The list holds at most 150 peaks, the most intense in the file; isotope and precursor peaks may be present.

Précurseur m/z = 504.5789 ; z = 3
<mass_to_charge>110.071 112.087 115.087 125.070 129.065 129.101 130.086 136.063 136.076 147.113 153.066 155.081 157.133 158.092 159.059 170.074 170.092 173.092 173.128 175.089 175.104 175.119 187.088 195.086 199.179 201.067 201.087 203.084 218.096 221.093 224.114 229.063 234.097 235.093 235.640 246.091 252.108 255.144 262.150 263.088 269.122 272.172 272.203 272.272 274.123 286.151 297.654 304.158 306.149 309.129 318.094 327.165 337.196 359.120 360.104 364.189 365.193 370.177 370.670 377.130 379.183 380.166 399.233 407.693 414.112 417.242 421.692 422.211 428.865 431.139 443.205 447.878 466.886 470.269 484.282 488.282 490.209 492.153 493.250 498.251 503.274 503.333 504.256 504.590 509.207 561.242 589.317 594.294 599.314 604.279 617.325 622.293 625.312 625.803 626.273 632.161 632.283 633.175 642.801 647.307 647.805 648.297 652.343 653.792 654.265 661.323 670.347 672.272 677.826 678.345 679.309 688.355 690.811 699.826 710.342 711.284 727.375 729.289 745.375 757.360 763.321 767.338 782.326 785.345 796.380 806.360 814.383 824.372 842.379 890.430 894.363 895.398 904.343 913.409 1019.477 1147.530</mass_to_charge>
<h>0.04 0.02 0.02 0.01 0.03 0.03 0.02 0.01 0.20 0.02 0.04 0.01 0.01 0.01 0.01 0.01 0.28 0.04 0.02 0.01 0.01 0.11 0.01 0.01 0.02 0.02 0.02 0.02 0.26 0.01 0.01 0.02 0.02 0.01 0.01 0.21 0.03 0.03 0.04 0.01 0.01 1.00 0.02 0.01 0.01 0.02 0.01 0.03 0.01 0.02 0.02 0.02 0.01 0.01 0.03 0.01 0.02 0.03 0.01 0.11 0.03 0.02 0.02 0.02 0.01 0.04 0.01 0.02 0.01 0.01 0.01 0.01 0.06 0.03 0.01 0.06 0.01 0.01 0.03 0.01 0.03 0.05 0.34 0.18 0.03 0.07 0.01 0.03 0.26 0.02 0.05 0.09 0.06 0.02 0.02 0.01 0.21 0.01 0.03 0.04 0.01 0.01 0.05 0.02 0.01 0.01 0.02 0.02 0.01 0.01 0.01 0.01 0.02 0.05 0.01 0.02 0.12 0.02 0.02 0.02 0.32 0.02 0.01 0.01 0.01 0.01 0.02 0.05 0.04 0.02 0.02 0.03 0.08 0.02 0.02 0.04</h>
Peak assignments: none made
Matches: unidentified
Precursor neutral mass: 1510.715 Da

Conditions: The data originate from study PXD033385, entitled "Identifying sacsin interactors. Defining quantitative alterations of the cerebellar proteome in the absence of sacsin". Species in the dataset: Homo sapiens and Mus musculus. Recorded for this sample: strain: C57BL/6; material: cerebellum; genotype: wild type; extract: whole tissue lysate (8 M urea); method: Orbitrap Exploris 480. Protease: trypsin. Spectra were acquired by HCD fragmentation.